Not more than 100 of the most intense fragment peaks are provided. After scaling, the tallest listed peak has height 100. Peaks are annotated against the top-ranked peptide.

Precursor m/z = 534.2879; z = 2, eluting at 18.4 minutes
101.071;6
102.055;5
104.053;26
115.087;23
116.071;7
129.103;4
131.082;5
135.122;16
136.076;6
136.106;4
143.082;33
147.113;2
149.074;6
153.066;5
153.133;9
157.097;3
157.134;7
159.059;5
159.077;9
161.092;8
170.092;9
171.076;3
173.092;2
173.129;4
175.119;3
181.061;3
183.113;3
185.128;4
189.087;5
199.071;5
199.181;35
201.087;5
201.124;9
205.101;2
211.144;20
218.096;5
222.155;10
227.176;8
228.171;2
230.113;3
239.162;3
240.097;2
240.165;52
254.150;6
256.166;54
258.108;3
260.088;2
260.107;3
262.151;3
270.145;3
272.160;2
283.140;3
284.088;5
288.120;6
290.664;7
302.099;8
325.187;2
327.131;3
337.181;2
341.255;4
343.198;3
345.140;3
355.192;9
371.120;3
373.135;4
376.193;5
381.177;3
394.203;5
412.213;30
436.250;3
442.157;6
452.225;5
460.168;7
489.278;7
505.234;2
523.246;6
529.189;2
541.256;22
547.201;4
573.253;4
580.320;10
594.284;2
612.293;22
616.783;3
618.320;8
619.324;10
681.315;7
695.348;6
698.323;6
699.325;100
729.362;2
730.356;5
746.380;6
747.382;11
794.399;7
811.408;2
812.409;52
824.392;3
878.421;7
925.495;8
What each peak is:
  153.133 y(1) +K(+6.02)
  240.165 y(2) +S
  355.192 y(3) +D
  412.213 y(4) +G
  541.256 y(5) +E
  612.293 y(6) +A
  699.325 y(7) +S
  812.409 y(8) +I
  925.495 y(9) +I
  143.082 b(2) +AA
  256.166 b(3) +I
  135.122 y(1)-H2O
  136.106 y(1)-NH3
  222.155 y(2)-H2O
  337.181 y(3)-H2O
  394.203 y(4)-H2O
  523.246 y(5)-H2O
  594.284 y(6)-H2O
  681.315 y(7)-H2O
  794.399 y(8)-H2O
  115.087 a(2)
  228.171 a(3)
  131.082 SA-CO internal
  157.134 AI-CO internal
  159.077 SA internal
  173.092 AE-CO internal
  173.129 IS-CO internal
  183.113 IS-H2O internal
  185.128 AI internal
  199.181 II-CO internal
  201.087 AE internal
  201.124 IS internal
  227.176 II internal
  240.097 AEG-H2O internal
  254.150 ISA-H2O internal
  258.108 AEG internal
  260.088 GDS internal
  272.160 ISA internal
  284.088 EGD-H2O internal
  288.120 SAE internal
  302.099 EGD internal
  345.140 SAEG internal
  373.135 AEGD internal
  102.055 immonium E
Sequences that fit:
1. AAIISAEGDSK(+6.02) (prob. 0.99)
Mods: a heavy SILAC label on K11 | Error: +1.0 ppm | Intensity explained: 67% | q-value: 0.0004 | Protein match: Prohibitin 1 (Phb1, P67778) | Neutral mass: 1066.561 Da | Order not fixed by the main ion series: none

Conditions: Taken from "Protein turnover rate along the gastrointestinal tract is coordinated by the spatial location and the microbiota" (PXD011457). organism=Mus musculus. The sample: treatment: germ-free. The protein sample was treated with trypsin for digestion. Fragmentation technique: HCD.